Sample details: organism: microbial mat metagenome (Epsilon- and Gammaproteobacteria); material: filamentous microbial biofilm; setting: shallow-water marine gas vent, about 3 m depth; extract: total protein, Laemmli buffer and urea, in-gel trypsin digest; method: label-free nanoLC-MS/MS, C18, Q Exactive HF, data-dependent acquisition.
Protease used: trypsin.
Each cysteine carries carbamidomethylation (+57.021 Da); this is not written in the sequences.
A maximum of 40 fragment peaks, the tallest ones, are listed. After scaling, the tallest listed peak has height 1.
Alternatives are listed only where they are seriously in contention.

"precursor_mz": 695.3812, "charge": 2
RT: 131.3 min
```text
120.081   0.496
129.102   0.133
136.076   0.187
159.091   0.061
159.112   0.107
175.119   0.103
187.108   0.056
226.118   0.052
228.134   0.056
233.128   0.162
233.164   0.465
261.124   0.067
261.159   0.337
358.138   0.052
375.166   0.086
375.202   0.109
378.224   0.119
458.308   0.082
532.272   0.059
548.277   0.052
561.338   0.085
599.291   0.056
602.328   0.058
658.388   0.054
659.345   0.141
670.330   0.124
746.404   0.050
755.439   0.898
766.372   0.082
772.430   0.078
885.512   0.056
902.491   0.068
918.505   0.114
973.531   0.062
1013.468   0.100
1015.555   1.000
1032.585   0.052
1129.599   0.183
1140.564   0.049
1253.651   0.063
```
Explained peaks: 175.119 [y1], 458.308 [y4], 658.388 [y6], 755.439 [y7], 378.224 [y7²⁺], 918.505 [y8], 1015.555 [y9], 1129.599 [y10], 261.159 [b2], 375.202 [b3], 233.164 [a2], 228.134 [int. LN], 233.128 [int. PY-CO], 261.124 [int. PY], 375.166 [int. NPY], 120.081 [imm(F)], 136.076 [imm(Y)]
Top candidate: FLNPYPAELGLR, near certain
Elemental formula: C66H100N16O17
Calculated mass: 1388.7452 Da
Matched intensity: 73%
Backbone bonds with an ion: 7 of 11
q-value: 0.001